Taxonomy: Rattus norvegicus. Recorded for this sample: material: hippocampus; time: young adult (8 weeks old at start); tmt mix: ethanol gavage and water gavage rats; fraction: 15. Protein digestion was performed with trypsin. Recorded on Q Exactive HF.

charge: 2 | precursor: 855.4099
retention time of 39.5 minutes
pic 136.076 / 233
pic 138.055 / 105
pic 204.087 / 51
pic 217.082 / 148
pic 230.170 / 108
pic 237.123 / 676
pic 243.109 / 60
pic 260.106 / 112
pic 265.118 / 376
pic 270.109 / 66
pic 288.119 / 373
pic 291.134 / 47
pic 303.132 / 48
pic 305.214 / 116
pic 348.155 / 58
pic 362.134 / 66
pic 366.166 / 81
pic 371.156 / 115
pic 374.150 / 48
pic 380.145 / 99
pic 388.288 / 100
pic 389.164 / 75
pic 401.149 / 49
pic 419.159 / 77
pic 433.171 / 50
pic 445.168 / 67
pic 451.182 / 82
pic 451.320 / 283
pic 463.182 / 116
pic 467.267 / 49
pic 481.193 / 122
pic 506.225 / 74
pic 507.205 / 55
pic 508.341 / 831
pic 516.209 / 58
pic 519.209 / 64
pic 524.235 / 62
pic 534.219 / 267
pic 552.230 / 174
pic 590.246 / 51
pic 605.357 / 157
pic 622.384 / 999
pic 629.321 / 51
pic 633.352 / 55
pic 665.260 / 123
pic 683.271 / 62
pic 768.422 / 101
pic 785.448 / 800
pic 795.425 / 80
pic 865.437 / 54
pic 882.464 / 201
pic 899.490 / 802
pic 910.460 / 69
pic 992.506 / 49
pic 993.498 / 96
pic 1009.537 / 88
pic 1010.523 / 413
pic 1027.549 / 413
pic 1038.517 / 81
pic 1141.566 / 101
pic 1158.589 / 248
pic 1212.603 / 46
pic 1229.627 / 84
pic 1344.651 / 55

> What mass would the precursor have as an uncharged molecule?
Evaluating 2 × (m/z − 1.00728) gives 1708.805 Da.

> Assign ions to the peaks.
{"136.076": "imm Y", "217.082": "int(TD)", "237.123": "a2", "243.109": "int(QN)", "260.106": "int(MQ)", "265.118": "b2", "270.109": "int(TDA-H2O)", "288.119": "int(TDA)", "305.214": "cleaved tag", "348.155": "b3-H2O", "362.134": "int(YTD-H2O)", "366.166": "b3", "374.150": "int(MQN)", "380.145": "int(YTD)", "419.159": "int(TDAM)", "451.182": "int(YTDA)", "451.320": "y1", "463.182": "b4-H2O", "481.193": "b4", "508.341": "y2", "524.235": "a5", "534.219": "b5-H2O", "552.230": "b5", "605.357": "y3-NH3", "622.384": "y3", "665.260": "b6-H2O", "683.271": "b6", "768.422": "y4-NH3", "785.448": "y4", "882.464": "y5-NH3", "899.490": "y5", "1010.523": "y6-NH3", "1027.549": "y6", "1141.566": "y7-NH3", "1158.589": "y7", "1212.603": "y8-NH3", "1229.627": "y8", "1344.651": "y9"}

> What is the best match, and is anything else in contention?
TYTDAMQNYNGK(+304.21) - 99%

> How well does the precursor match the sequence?
The deviation from the calculated m/z of 855.4098 is +0.1 ppm.

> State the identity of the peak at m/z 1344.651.
m/z: 1344.651 | Ion: y9 | Description: the last 9 residues (DAMQNYNGK), charge 1+

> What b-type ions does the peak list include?
b2, b3, b4, b5 and b6.